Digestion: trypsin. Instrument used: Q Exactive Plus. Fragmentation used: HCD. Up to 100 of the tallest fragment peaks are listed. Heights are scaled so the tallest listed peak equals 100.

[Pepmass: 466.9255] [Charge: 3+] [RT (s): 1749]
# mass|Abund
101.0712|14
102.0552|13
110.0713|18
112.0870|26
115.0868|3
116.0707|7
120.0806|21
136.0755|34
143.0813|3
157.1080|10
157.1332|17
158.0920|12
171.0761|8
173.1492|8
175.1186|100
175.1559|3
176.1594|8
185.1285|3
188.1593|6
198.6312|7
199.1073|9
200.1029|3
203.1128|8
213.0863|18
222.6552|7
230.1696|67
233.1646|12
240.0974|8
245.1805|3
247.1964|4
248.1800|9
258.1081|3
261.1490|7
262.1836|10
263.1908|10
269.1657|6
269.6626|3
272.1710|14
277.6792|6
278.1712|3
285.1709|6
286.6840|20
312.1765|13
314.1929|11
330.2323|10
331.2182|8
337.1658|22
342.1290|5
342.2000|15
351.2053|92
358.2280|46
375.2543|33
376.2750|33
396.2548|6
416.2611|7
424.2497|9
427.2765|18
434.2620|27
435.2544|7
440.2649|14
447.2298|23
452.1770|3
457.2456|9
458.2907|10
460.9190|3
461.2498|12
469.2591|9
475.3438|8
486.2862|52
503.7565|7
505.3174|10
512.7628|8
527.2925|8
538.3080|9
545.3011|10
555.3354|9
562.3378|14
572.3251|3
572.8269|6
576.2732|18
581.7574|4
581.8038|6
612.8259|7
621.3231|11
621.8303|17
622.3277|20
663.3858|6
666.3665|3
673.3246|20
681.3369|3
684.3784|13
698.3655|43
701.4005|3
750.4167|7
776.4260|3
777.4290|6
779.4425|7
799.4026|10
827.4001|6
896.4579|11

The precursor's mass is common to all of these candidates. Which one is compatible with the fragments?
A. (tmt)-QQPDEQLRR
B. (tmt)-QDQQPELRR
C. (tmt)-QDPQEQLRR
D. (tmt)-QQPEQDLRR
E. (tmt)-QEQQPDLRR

Choice A, (tmt)-QQPDEQLRR. How many b and y ions match? 12 for A, 5 for B, 10 for C, 7 for D and 5 for E.

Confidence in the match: 99%
Marked peaks:
  175.1186 y1
  331.2182 y2
  222.6552 y3^2
  286.6840 y4^2
  701.4005 y5
  351.2053 y5^2
  457.2456 y7^2
  358.2280 b1
  486.2862 b2
  698.3655 b4
  827.4001 b5
  612.8259 b8^2
  157.1080 y1-H2O
  158.0920 y1-NH3
  314.1929 y2-NH3
  427.2765 y3-NH3
  278.1712 y4-NH3^2
  684.3784 y5-NH3
  342.2000 y5-H2O^2
  799.4026 y6-NH3
  896.4579 y7-NH3
  512.7628 y8-NH3^2
  469.2591 b2-NH3
  681.3369 b4-NH3
  330.2323 a1
  458.2907 a2
  460.9190 precursor-H2O^3
  461.2498 precursor-NH3^3
  213.0863 PD internal
  240.0974 EQ-H2O internal
  258.1081 EQ internal
  342.1290 PDE internal
  527.2925 EQLR internal
  101.0712 immonium Q
  102.0552 immonium E
  112.0870 immonium R-NH3
  230.1696 cleaved tag